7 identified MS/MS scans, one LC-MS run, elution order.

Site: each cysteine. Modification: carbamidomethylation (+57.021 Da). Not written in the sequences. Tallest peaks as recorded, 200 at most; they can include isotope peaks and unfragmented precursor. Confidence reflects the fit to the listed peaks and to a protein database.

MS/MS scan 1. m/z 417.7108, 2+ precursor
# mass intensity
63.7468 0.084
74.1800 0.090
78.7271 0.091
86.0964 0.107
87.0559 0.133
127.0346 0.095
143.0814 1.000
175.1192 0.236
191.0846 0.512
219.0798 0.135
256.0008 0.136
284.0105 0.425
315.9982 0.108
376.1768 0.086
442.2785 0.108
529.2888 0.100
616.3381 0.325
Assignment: SMSSPVAR [good]
Mass error: +0.6 ppm; Backbone bonds with an ion: 3 of 7; Protein match: P-type Ca(2+) transporter (SPD_1383, A0A0H2ZP05); Protein's organism: Streptococcus pneumoniae
Fragment annotation: y1 +R = 175.1192 | y4 +PVA = 442.2785 | y6 +SS = 616.3381 | b2 +SM = 219.0798 | a2 = 191.0846

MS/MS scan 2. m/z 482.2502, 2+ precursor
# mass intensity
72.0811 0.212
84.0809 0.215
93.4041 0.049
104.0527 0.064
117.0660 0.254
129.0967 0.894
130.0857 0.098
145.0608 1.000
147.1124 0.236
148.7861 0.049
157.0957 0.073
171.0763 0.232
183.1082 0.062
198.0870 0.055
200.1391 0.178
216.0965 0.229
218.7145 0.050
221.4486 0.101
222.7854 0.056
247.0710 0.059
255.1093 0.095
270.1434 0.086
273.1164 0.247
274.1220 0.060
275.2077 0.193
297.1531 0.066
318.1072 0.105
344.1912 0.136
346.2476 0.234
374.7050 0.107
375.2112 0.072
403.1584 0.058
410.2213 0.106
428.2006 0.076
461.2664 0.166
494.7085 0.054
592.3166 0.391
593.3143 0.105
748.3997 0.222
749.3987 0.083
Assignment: SGAGVMDAKK [firm]
Mass error: +0.3 ppm; Backbone bonds with an ion: 8 of 9; Protein match: Elongation factor Ts (tsf, Q04HW4); Protein's organism: Streptococcus pneumoniae
Fragment annotation: y1 +K = 147.1124 | y2 +K = 275.2077 | y3 +A = 346.2476 | y4 +D = 461.2664 | y5 +M = 592.3166 | y7 +GV = 748.3997 | y7(2+) = 374.7050 | y8(2+) +A = 410.2213 | b2 +SG = 145.0608 | b3 +A = 216.0965 | b4 +G = 273.1164 | y1-NH3 = 130.0857 | b3-H2O = 198.0870 | b4-H2O = 255.1093 | a2 = 117.0660 | int(GV) = 157.0957 | int(AK) = 200.1391 | imm. V = 72.0811 | imm. K-NH3 = 84.0809 | imm. M = 104.0527 | b4 isotope = 274.1220 | y5 isotope = 593.3143 | y7 isotope = 749.3987

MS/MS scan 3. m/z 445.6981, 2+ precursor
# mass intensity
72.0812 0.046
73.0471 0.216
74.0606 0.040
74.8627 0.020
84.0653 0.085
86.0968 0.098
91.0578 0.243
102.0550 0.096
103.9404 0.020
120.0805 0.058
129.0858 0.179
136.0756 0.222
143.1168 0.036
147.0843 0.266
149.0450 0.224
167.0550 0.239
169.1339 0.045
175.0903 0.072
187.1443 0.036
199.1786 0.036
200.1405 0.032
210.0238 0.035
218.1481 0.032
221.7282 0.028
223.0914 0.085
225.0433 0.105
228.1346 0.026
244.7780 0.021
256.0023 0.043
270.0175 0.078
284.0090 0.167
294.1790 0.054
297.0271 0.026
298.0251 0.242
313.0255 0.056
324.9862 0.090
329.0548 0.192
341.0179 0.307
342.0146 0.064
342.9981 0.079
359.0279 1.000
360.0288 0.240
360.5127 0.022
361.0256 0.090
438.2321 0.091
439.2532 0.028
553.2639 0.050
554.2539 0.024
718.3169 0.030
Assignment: SSYDGSFK [good]
Mass error: -0.1 ppm; Backbone bonds with an ion: 3 of 7; Protein match: Glutathione-disulfide reductase (gor, A0A0H2ZQK4); Protein's organism: Streptococcus pneumoniae
Fragment annotation: y2 +FK = 294.1790 | y4 +GS = 438.2321 | y5 +D = 553.2639 | imm. F = 120.0805 | imm. Y = 136.0756

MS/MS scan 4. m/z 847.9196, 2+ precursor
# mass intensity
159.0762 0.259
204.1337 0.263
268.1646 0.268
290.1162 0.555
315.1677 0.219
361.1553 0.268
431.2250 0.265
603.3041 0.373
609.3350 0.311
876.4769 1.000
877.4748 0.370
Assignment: TGMALTDEPGIYIEGK [good]
Mass error: +0.8 ppm; Backbone bonds with an ion: 5 of 15; Protein match: Peptidase M24 family protein (SP_0187, A0A0H2UN49); Protein's organism: Streptococcus pneumoniae
Fragment annotation: y2 +GK = 204.1337 | y8 = 876.4769 | b2 +TG = 159.0762 | b3 +M = 290.1162 | b4 +A = 361.1553 | y3-H2O = 315.1677 | int(PGI) = 268.1646 | int(PGIY) = 431.2250 | y8 isotope = 877.4748

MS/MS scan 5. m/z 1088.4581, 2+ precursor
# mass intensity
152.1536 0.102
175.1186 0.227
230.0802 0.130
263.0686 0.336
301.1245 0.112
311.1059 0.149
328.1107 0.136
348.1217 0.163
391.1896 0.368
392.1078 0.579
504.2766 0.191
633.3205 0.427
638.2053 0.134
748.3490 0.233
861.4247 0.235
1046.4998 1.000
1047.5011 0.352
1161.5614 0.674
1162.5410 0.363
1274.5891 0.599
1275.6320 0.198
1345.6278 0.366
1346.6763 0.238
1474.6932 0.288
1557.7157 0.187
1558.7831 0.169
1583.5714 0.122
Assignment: M(ox)DEYM(ox)EALDGQLDEISER [firm]
Mass error: +1.5 ppm; Backbone bonds with an ion: 12 of 17; Protein match: Non-heme iron-containing ferritin (SPD_1402, A0A0H2ZMB7); Protein's organism: Streptococcus pneumoniae
Fragment annotation: y1 +R = 175.1186 | y3 +SE = 391.1896 | y4 +I = 504.2766 | y5 +E = 633.3205 | y6 +D = 748.3490 | y7 +L = 861.4247 | y9 +GQ = 1046.4998 | y10 +D = 1161.5614 | y12 +AL = 1345.6278 | y13 +E = 1474.6932 | b2 +M(ox)D = 263.0686 | b3 +E = 392.1078 | b3-CH4SO = 328.1107 | int(YM(ox)) = 311.1059 | int(M(ox)EA) = 348.1217 | y9 isotope = 1047.5011

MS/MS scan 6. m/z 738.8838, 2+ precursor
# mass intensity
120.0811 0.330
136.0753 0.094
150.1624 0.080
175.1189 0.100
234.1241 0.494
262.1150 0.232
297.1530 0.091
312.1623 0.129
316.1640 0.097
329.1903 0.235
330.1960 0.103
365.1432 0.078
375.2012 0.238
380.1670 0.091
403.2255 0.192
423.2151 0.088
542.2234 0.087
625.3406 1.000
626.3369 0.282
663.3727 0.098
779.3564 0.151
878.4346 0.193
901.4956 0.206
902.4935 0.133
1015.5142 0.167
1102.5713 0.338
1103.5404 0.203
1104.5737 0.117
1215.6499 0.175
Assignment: NFLSNYLPAQPGR [firm]
Mass error: +0.6 ppm; Backbone bonds with an ion: 7 of 12; Protein match: tRNA-specific 2-thiouridylase MnmA (mnmA, Q04MV1); Protein's organism: Streptococcus pneumoniae
Fragment annotation: y1 +R = 175.1189 | y3 +PG = 329.1903 | y6 +PAQ = 625.3406 | y8 +YL = 901.4956 | y9 +N = 1015.5142 | y10 +S = 1102.5713 | y11 +L = 1215.6499 | b2 +NF = 262.1150 | b3 +L = 375.2012 | y3-NH3 = 312.1623 | a2 = 234.1241 | int(PAQ) = 297.1530 | int(SNY) = 365.1432 | imm. F = 120.0811 | imm. Y = 136.0753 | y3 isotope = 330.1960 | y8 isotope = 902.4935

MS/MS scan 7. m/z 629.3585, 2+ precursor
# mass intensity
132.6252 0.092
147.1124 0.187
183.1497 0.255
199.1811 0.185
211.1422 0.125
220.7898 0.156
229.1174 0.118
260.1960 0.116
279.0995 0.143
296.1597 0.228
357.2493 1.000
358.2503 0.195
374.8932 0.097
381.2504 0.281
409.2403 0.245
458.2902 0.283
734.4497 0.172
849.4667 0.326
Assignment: (pyro)-QALIDYLTPLK [firm]
Mass error: +0.6 ppm; Backbone bonds with an ion: 7 of 10; Protein match: Histidine--tRNA ligase (hisS, Q04I50); Protein's organism: Streptococcus pneumoniae
Fragment annotation: y1 +K = 147.1124 | y2 +L = 260.1960 | y3 +P = 357.2493 | y4 +T = 458.2902 | y6 +YL = 734.4497 | y7 +D = 849.4667 | b3 +(pyro)-QAL = 296.1597 | b4 +I = 409.2403 | a4 = 381.2504 | int(PL-CO) = 183.1497 | int(PL) = 211.1422 | int(ID) = 229.1174 | y3 isotope = 358.2503

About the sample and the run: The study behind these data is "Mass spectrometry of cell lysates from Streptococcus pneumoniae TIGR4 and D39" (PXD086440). Species listed for the study: Streptococcus pneumoniae TIGR4 and Streptococcus pneumoniae D39. Enzyme used for proteolysis: trypsin. For these measurements the instrument was Q Exactive HF.